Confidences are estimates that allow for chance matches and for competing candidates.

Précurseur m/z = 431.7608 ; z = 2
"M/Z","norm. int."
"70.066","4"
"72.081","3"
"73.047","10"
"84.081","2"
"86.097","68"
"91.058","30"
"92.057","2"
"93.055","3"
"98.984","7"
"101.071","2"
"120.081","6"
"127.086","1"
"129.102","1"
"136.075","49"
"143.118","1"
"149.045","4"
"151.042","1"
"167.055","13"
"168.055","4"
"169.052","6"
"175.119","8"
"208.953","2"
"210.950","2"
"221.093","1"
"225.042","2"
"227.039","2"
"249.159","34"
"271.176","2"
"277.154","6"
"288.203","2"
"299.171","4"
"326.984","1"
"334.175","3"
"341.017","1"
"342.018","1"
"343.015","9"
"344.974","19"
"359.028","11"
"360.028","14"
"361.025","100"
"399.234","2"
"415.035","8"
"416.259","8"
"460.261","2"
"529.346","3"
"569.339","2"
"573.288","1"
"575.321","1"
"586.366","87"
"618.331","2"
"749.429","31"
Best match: LYGIQIR, 0.99
Mods: none
Calculated monoisotopic mass: 861.5072 Da
Error: -0.2 ppm
Intensity explained: 53%
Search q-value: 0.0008
Order not shown by the fragments: none
Ion assignments: immonium L/I 86.097, immonium Q 101.071, immonium Y 136.075, y1 175.119, int(YG) 221.093, a2 249.159, y2-NH3 271.176, b2 277.154, y2 288.203, int(GIQ) 299.171, b3 334.175, y3-NH3 399.234, y3 416.259, y4 529.346, y5-NH3 569.339, b5 575.321, y5 586.366, y6 749.429

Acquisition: Species sampled: Pseudomonas aeruginosa BWHPSA046. Protease used: trypsin. Run on Q Exactive Plus. Fragment m/z values are singly charged equivalents where a charge could be assigned, and as recorded otherwise.